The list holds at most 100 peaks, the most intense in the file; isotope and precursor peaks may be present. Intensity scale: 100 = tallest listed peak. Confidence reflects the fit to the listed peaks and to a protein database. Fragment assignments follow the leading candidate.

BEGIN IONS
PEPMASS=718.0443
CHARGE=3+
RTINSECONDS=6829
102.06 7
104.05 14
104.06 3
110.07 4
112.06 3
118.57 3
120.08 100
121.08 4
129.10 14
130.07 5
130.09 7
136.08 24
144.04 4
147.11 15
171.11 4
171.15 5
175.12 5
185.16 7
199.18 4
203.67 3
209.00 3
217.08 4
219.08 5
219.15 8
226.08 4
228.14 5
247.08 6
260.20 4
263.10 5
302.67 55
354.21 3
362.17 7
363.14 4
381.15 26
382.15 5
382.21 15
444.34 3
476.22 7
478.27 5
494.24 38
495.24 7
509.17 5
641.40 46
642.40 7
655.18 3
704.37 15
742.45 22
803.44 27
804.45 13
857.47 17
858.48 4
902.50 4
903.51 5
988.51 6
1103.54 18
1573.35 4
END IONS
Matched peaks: 147.11 is y(1) +K | 260.20 is y(2) +L | 641.40 is y(6) | 742.45 is y(7) +T | 857.47 is y(8) +D | 988.51 is y(9) +M | 1103.54 is y(10) +D | 381.15 is b(3) +ENH | 494.24 is b(4) +L | 704.37 is b(6) +PI | 803.44 is b(7) +V | 129.10 is y(1)-H2O | 130.09 is y(1)-NH3 | 226.08 is b(2)-H2O | 363.14 is b(3)-H2O | 476.22 is b(4)-H2O | 102.06 is a(1) | 217.08 is int. DT | 219.08 is int. DM-CO | 228.14 is int. NL | 247.08 is int. DM | 263.10 is int. FD | 362.17 is int. VFD | 382.21 is int. PGNL | 509.17 is int. FDMD | 104.05 is M immonium | 110.07 is H immonium | 120.08 is F immonium | 121.08 is F immonium 13C | 382.15 is b(3) 13C | 495.24 is b(4) 13C | 642.40 is y(6) 13C | 804.45 is b(7) 13C
What it could be:
- ENHLPIVVFDMDTPGNLLK, probability 99%
Modified residues: none; Chemical formula: C97H154N24O29S; Calculated mass: 2151.1034 Da; Precursor error: +3.5 ppm; Explained intensity: 74%; Backbone bonds with an ion: 11 of 18; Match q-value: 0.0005; Neutral mass: 2151.111 Da; Order taken from the database: E1-H3, P5-I6, V8-F9, P14-L17

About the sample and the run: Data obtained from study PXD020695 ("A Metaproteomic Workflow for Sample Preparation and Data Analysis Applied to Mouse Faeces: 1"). Sample conditions: organism: mouse gut metagenome; material: faeces. Proteolysis: trypsin. Instrument used: Q Exactive HF. Fragmentation used: HCD.